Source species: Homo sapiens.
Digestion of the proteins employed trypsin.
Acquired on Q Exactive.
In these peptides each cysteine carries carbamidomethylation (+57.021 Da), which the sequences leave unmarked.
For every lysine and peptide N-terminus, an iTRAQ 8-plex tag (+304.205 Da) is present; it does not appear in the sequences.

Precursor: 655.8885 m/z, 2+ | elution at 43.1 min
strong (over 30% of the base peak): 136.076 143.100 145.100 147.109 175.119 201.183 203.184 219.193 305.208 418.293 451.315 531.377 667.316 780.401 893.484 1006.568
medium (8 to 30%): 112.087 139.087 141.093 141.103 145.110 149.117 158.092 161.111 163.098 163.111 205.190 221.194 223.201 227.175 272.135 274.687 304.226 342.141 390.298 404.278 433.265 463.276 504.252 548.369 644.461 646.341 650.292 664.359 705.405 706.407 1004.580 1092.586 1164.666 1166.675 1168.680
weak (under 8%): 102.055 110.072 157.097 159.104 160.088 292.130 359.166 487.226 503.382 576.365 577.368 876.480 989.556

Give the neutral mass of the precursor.
1309.762 Da, the result of (m/z minus 1.00728) times 2.

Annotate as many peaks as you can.
y1 (175.12); y5 (504.25); y6 (667.32); y7 (780.40); y8 (893.48); b1 (418.29); b2 (531.38); b3 (644.46); y1-NH3 (158.09); y2-NH3 (272.14); y3-NH3 (359.17); y5-NH3 (487.23); y6-NH3 (650.29); a1 (390.30); a2 (503.38); int. YGA (292.13); Imm-R-NH3 (112.09); Imm-Y (136.08)

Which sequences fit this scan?
* LLIYGASNR 0.99

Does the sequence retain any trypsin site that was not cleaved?
No site was missed.

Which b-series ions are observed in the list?
b1, b2 and b3.

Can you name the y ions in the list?
y1, y5, y6, y7 and y8.